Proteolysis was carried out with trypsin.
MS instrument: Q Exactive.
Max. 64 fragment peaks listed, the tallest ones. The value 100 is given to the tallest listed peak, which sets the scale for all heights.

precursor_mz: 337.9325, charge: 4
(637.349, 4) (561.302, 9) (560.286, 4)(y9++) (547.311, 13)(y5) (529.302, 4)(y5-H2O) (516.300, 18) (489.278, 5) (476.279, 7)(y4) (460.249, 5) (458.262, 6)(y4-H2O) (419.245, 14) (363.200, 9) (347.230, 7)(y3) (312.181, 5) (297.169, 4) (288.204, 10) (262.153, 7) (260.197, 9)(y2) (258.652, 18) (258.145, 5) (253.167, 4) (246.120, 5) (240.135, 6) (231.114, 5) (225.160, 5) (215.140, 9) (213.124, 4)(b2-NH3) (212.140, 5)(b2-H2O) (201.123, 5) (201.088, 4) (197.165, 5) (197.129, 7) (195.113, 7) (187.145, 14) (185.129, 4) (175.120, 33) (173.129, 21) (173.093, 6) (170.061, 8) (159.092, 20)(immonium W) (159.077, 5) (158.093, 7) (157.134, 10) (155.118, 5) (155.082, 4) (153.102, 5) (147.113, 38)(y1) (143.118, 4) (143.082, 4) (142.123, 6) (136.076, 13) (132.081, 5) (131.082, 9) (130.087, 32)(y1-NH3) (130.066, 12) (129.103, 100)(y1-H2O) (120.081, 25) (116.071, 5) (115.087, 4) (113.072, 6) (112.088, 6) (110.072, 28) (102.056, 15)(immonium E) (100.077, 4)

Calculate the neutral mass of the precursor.
Subtract 1.00728 from the m/z and multiply the result by 4: 1347.701 Da.

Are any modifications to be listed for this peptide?
None to report.

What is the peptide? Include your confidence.
TKEEWKAESLK (confidence 99%)

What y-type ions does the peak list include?
y1, y2, y3, y4, y5 and y9.

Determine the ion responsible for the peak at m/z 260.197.
The ion y2 accounts for m/z 260.197: the last 2 residues (LK), charge 1+.

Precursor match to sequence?
Using the theoretical m/z of 337.9331, one obtains an error of -1.9 ppm.